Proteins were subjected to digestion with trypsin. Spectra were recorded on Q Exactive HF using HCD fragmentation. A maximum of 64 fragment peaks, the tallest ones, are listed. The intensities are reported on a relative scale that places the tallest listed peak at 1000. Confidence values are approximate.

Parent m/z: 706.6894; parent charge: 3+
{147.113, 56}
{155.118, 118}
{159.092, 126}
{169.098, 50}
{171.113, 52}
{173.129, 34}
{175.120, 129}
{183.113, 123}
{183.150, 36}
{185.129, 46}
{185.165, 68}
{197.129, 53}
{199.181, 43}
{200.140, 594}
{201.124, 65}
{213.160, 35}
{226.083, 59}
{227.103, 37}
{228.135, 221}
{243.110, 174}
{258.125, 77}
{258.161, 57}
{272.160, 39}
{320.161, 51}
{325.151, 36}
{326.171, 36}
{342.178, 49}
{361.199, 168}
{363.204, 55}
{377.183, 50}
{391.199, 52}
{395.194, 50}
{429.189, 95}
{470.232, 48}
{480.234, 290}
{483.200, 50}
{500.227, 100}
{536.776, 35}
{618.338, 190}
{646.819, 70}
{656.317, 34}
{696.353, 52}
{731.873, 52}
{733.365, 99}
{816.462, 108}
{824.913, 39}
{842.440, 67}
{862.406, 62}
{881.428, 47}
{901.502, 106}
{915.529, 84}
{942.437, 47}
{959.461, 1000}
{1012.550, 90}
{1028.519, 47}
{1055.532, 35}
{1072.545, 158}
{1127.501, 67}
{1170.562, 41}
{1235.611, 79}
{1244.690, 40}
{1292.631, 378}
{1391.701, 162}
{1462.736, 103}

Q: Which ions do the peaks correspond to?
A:
- y_1, 175.120
- y_2, 361.199
- y_4, 618.338
- y_5, 733.365
- y_6, 862.406
- y_7, 959.461
- y_7++, 480.234
- y_8, 1072.545
- y_8++, 536.776
- y_9, 1235.611
- y_10, 1292.631
- y_10++, 646.819
- y_11, 1391.701
- y_11++, 696.353
- y_12, 1462.736
- y_12++, 731.873
- y_13++, 824.913
- b_2, 228.135
- b_3, 342.178
- b_5, 656.317
- y_7-NH3, 942.437
- b_3-NH3, 325.151
- a_2, 200.140
- int AV, 171.113
- int PE, 227.103
- int NQ, 243.110
- int WA, 258.125
- int VGY, 320.161
- int AVGY, 391.199
- int NQW, 429.189
- int NQWA, 500.227
- imm(W), 159.092

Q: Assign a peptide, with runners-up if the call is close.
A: NLNQWAVGYIPEDKEWR (confidence 99%)

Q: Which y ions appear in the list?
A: y1, y2, y4, y5, y6, y7, y8, y9, y10, y11, y12 and y13.

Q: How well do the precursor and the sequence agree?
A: The expected m/z is 706.6850, making the error +6.3 ppm.